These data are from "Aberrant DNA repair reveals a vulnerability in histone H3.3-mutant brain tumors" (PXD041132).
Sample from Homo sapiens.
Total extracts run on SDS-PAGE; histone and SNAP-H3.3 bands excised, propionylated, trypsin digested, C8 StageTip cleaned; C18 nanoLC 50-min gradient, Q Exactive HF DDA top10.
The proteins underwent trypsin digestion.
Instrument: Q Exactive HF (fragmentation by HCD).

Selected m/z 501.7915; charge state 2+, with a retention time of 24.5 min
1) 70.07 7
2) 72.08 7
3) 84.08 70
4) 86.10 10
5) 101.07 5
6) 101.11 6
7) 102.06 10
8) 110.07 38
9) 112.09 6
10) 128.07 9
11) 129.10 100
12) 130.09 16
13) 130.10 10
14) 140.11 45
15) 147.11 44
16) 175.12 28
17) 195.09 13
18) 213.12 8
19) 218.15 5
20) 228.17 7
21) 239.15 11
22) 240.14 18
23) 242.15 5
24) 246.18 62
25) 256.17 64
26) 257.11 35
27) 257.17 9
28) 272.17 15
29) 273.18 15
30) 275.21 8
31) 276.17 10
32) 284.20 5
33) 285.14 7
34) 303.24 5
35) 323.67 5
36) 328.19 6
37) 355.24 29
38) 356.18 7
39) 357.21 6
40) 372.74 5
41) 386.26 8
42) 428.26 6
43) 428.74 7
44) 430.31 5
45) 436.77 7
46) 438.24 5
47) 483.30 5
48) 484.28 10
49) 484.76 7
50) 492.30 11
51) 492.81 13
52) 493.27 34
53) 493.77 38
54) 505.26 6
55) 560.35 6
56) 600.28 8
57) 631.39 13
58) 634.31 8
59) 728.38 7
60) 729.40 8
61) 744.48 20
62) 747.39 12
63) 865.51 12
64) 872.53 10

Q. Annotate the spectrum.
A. 84.08 (imm(K-NH3)), 86.10 (imm(L/I)), 101.11 (imm(K)), 102.06 (imm(E)), 110.07 (imm(H)), 129.10 (y1-H2O), 130.09 (y1-NH3), 147.11 (y1), 195.09 (b2), 275.21 (y2), 356.18 (b6-NH3++), 428.74 (b7++), 493.27 (parent-NH3++), 600.28 (b5), 728.38 (b6), 865.51 (y7)

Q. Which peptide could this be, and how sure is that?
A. HGLYEKKK
Assignment confidence: confident, 98%
Close rivals: none in contention

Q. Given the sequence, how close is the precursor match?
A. Taking 501.7902 as the calculated m/z, the error equals +2.6 ppm.